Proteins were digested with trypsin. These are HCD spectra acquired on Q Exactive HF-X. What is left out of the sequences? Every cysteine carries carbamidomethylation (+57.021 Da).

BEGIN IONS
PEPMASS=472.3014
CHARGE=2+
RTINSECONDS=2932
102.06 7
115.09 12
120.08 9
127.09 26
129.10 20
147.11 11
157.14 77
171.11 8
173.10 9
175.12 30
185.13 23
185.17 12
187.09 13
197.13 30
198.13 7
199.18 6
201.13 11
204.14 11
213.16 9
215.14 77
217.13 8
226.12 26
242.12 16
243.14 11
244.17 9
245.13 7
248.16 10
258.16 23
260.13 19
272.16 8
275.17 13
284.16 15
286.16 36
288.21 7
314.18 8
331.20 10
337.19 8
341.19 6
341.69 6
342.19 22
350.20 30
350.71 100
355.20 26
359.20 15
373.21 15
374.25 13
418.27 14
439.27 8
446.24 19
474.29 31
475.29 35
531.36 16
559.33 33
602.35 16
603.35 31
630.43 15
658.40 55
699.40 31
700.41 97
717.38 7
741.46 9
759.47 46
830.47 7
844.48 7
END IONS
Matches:
  AIEVLGLTK	very high
PTMs: none
Calculated monoisotopic mass: 942.5750 Da
Assignments:
mz,ion
147.11,y1+
248.16,y2+
418.27,y4+
531.36,y5+
630.43,y6+
759.47,y7+
185.13,b2+
314.18,b3+
129.10,y1-H2O+
201.13,y4-NH3++
741.46,y7-H2O+
157.14,a2+
102.06,imm E
Further peaks fit a co-eluting peptide: VWVIGVDR, 2+, precursor 472.28. Ions: y1+ 175.12, b2+ 286.16, y4+ 446.24, y5+ 559.33, y6+ 658.40, y7+ 844.48